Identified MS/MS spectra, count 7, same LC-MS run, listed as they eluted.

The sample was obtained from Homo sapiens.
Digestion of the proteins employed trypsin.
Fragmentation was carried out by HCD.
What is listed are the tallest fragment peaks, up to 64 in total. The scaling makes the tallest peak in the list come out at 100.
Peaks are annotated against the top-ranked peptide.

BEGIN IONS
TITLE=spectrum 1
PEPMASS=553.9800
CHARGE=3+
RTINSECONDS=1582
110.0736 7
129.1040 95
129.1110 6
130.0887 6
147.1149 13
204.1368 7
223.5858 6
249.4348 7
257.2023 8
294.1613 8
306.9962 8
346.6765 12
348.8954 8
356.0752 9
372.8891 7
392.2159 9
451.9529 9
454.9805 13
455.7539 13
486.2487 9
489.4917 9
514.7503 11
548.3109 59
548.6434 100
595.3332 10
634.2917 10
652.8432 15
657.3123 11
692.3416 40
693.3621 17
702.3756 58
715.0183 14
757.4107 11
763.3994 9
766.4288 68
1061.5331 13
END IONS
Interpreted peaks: 110.07 -> immonium H; 129.10 -> b2++; 130.09 -> y1-NH3; 147.11 -> y1; 204.14 -> y2; 257.20 -> b2; 346.68 -> y6++; 392.22 -> y4; 548.31 -> precursor-NH3+++; 548.64 -> precursor-NH3+++ 13C; 595.33 -> y11++; 652.84 -> y12++; 692.34 -> y6; 693.36 -> y13-H2O++; 702.38 -> y13++; 757.41 -> b14++; 766.43 -> y14++; 1061.53 -> y10
Peptide matches: {"KKVDKLNAAHYSTGK": "near certain"}

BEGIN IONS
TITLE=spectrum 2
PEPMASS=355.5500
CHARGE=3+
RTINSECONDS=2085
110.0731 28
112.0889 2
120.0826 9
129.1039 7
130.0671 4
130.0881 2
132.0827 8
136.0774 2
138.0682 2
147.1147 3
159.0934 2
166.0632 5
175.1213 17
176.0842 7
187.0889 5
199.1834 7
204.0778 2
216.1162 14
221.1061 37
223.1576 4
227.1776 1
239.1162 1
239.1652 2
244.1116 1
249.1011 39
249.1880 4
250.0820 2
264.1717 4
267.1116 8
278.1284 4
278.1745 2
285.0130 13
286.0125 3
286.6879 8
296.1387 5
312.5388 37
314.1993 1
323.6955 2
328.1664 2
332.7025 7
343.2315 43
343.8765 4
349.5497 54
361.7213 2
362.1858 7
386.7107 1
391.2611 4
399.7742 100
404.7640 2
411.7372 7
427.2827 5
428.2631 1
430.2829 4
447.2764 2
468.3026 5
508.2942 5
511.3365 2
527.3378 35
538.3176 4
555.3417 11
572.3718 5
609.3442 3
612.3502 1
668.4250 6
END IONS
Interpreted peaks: 110.07 -> immonium H; 112.09 -> immonium R-NH3; 175.12 -> y1; 199.18 -> internal LI-CO; 227.18 -> internal LI; 239.12 -> a2; 249.10 -> b2-H2O; 267.11 -> b2; 278.17 -> y4-NH3++; 286.69 -> y4++; 312.54 -> y7+++; 314.20 -> y2-NH3; 343.23 -> y5++; 349.55 -> precursor-H2O+++; 362.19 -> b3-H2O; 391.26 -> y6-NH3++; 399.77 -> y6++; 427.28 -> y3-NH3; 468.30 -> y7++; 555.34 -> y4-NH3; 572.37 -> y4; 668.43 -> y5-NH3
Peptide matches: {"EHLIQLRR": "near certain"}

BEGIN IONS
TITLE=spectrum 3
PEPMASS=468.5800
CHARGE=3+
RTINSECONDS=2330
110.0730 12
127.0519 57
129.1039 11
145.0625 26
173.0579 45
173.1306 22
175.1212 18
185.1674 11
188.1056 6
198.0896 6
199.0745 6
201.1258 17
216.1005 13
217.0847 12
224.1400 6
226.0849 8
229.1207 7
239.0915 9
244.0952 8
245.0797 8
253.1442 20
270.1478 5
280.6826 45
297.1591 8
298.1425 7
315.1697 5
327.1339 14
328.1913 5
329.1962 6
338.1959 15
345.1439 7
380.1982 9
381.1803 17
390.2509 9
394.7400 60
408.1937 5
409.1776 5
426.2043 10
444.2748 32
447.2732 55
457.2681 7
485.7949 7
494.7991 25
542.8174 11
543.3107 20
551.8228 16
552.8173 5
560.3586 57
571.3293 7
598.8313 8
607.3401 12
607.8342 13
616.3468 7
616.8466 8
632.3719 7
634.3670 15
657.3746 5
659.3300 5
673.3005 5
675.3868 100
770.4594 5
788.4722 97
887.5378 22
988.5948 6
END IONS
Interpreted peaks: 145.06 -> a2; 173.06 -> b2; 173.13 -> internal TV-CO; 175.12 -> y1; 188.11 -> internal NT-CO; 198.09 -> internal NT-H2O; 201.13 -> internal TV; 216.10 -> internal NT; 217.08 -> internal DE-CO; 224.14 -> y4++; 226.08 -> internal EN-H2O; 229.12 -> internal ID; 244.10 -> internal EN; 245.08 -> internal DE; 280.68 -> y5++; 297.16 -> internal NTV-H2O; 315.17 -> internal NTV; 327.13 -> internal ENT-H2O; 328.19 -> internal VID; 338.20 -> y6++; 345.14 -> internal ENT; 390.25 -> y3; 394.74 -> y7++; 444.27 -> y8++; 447.27 -> y4; 485.79 -> y9-H2O++; 494.80 -> y9++; 542.82 -> y10-H2O++; 543.31 -> y10-NH3++; 551.82 -> y10++; 560.36 -> y5; 607.34 -> y11-H2O++; 607.83 -> y11-NH3++; 616.35 -> y11++; 616.85 -> y11++ 13C; 657.37 -> y6-H2O; 675.39 -> y6; 770.46 -> y7-H2O; 788.47 -> y7; 887.54 -> y8; 988.59 -> y9
Peptide matches: {"GDENTVIDLGSKR": "near certain"}

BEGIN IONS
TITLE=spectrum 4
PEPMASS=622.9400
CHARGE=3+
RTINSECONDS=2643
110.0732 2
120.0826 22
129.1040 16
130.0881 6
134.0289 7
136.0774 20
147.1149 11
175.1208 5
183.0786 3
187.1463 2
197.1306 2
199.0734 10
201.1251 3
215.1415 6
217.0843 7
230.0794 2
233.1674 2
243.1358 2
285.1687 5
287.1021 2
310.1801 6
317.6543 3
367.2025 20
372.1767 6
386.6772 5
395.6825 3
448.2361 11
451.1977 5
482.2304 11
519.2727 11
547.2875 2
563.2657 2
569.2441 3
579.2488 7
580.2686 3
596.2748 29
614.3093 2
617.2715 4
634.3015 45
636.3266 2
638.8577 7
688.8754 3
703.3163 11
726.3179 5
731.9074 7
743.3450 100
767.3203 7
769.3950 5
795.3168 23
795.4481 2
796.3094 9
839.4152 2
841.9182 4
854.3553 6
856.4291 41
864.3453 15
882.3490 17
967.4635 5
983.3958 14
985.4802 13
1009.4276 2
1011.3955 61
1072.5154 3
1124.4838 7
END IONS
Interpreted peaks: 120.08 -> immonium F; 129.10 -> y1-H2O; 130.09 -> y1-NH3; 136.08 -> immonium Y; 147.11 -> y1; 199.07 -> internal SE-H2O; 215.14 -> internal EI-CO; 217.08 -> internal SE; 230.08 -> internal ND; 243.14 -> internal EI; 287.10 -> internal NDG; 310.18 -> y2; 367.20 -> y3; 372.18 -> y6++; 482.23 -> y4; 579.25 -> y5-NH3; 596.27 -> y5; 617.27 -> precursor-NH3+++; 726.32 -> y6-NH3; 743.35 -> y6; 767.32 -> a6; 795.32 -> b6; 854.36 -> a7; 856.43 -> y7; 864.35 -> b7-H2O; 882.35 -> b7; 967.46 -> y8-H2O; 983.40 -> a8; 985.48 -> y8; 1011.40 -> b8; 1072.52 -> y9; 1124.48 -> b9
Peptide matches: {"RQ[+0.9840]YADC[+57.0215]SEIFNDGYK": "very likely", "RQYADC[+57.0215]SEIFNDGYK isolated at M+1": "long shot"}
The 1 Da shift has two readings: isotope or deamidation.

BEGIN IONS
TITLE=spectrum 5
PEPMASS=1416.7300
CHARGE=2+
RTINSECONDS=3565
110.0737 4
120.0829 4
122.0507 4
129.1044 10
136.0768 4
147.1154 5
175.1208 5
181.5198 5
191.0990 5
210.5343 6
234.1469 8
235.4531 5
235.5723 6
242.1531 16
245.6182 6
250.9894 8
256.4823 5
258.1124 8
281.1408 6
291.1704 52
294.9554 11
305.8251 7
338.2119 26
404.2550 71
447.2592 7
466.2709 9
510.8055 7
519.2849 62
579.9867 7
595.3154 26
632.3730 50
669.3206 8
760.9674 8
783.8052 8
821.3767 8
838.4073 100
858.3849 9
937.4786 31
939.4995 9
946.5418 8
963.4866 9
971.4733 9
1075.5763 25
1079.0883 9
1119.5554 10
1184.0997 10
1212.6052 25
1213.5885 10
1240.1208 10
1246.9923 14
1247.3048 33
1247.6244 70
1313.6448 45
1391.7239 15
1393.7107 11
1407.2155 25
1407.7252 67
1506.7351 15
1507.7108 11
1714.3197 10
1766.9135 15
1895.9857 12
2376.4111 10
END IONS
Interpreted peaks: 120.08 -> immonium F; 129.10 -> y1-H2O; 147.12 -> y1; 234.15 -> y2; 242.15 -> b2; 258.11 -> internal QE; 291.17 -> y3; 338.21 -> b3-NH3; 404.26 -> y4; 466.27 -> b4-NH3; 519.28 -> y5; 595.32 -> b5-NH3; 632.37 -> y6; 838.41 -> b7-NH3; 937.48 -> b8-NH3; 946.54 -> y9; 1075.58 -> y10; 1212.61 -> b10-NH3; 1247.62 -> y12; 1407.73 -> precursor-H2O++
Peptide matches: {"QLLQENEVQFLDKGDENTVIDLGSK": "very likely"}

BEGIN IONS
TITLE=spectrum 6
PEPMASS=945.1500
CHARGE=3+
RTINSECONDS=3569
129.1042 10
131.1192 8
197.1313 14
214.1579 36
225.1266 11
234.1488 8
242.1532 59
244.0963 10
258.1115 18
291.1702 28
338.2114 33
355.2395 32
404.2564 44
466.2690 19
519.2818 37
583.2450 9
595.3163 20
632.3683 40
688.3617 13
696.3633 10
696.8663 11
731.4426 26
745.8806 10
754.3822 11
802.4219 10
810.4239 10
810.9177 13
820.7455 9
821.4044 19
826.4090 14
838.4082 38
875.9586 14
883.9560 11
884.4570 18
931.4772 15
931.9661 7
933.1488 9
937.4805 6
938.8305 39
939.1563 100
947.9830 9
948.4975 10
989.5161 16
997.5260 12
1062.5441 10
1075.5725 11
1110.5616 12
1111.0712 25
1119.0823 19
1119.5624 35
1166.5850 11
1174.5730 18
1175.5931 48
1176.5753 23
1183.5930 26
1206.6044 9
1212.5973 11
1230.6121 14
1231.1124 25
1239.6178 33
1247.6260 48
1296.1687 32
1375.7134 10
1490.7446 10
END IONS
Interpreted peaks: 129.10 -> y1-H2O; 214.16 -> a2; 225.13 -> b2-NH3; 234.15 -> y2; 242.15 -> b2; 244.10 -> internal EN; 258.11 -> internal QE; 291.17 -> y3; 338.21 -> b3-NH3; 355.24 -> b3; 404.26 -> y4; 466.27 -> b4-NH3; 519.28 -> y5; 595.32 -> b5-NH3; 632.37 -> y6; 688.36 -> y13++; 731.44 -> y7; 745.88 -> y14++; 802.42 -> y15++; 838.41 -> b7-NH3; 875.96 -> y16++; 931.48 -> y17-NH3++; 937.48 -> b8-NH3; 938.83 -> precursor-H2O+++; 939.16 -> precursor-NH3+++; 989.52 -> y18++; 1075.57 -> y10; 1111.07 -> y20++; 1166.59 -> y21-H2O++; 1175.59 -> y21++; 1206.60 -> b21-NH3++; 1212.60 -> b10-NH3; 1230.61 -> y22-H2O++; 1231.11 -> y22-NH3++; 1239.62 -> y22++; 1247.63 -> y12; 1296.17 -> y23++; 1375.71 -> y13; 1490.74 -> y14
Peptide matches: {"QLLQENEVQFLDKGDENTVIDLGSK isolated at M+1": "very likely"}

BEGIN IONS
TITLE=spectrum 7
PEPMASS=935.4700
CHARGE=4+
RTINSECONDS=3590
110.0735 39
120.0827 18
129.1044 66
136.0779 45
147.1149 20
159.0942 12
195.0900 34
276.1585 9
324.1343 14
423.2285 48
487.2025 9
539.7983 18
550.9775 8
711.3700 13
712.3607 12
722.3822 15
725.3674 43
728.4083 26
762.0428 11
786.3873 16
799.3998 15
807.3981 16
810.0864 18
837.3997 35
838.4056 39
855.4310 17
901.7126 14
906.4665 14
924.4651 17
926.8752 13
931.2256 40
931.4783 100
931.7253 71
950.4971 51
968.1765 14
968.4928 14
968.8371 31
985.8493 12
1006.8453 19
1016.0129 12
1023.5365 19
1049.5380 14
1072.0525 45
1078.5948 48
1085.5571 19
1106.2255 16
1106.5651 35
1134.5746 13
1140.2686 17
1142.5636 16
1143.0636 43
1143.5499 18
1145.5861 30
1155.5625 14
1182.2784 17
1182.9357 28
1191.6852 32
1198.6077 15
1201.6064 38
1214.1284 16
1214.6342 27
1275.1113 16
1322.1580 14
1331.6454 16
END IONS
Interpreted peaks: 110.07 -> immonium H; 120.08 -> immonium F; 129.10 -> y1-H2O; 136.08 -> immonium Y; 147.11 -> y1; 159.09 -> immonium W; 195.09 -> b2; 276.16 -> y2; 324.13 -> b3; 423.23 -> y3; 487.20 -> b4; 539.80 -> y9++; 722.38 -> y6; 725.37 -> b12++; 728.41 -> y12++; 762.04 -> b19+++; 837.40 -> y7; 855.43 -> b14++; 931.23 -> precursor-NH3++++; 931.48 -> precursor-NH3++++ 13C; 931.73 -> precursor-NH3++++ 13C2; 950.50 -> y8; 968.18 -> b24+++; 1072.05 -> y18++; 1078.59 -> y9; 1106.23 -> b28+++; 1106.57 -> b28+++ 13C; 1142.56 -> b19++; 1143.06 -> b19++ 13C; 1145.59 -> y19++; 1182.28 -> y29+++; 1191.69 -> y10; 1214.13 -> y20++; 1214.63 -> y20++ 13C; 1322.16 -> b22-H2O++
Peptide matches: {"HGEYWLGNKNLHFLTTQEDYTLKIDLADFEK": "near certain"}